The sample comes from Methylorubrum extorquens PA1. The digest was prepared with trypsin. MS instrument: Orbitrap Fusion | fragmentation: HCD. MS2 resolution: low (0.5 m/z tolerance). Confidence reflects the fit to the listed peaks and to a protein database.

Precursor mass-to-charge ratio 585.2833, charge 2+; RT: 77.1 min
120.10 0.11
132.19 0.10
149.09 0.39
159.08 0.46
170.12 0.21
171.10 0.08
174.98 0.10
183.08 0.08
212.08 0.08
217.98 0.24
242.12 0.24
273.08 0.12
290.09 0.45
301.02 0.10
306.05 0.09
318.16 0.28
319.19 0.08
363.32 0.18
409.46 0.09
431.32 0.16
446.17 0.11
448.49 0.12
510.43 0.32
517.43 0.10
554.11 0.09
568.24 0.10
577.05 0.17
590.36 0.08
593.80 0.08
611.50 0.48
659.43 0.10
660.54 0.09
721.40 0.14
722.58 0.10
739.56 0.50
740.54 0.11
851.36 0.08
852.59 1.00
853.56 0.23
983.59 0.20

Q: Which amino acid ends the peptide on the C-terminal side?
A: Arginine (R).

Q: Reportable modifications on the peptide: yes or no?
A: No modifications to list.

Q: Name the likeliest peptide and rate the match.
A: WMLQTFGMR
How sure: very strong, 99%

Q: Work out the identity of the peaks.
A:
363.32 y(3)
510.43 y(4)
611.50 y(5)
739.56 y(6)
852.59 y(7)
983.59 y(8)
318.16 b(2)
431.32 b(3)
721.40 y(6)-H2O
290.09 a(2)
120.10 immonium F
740.54 y(6) iso1
853.56 y(7) iso1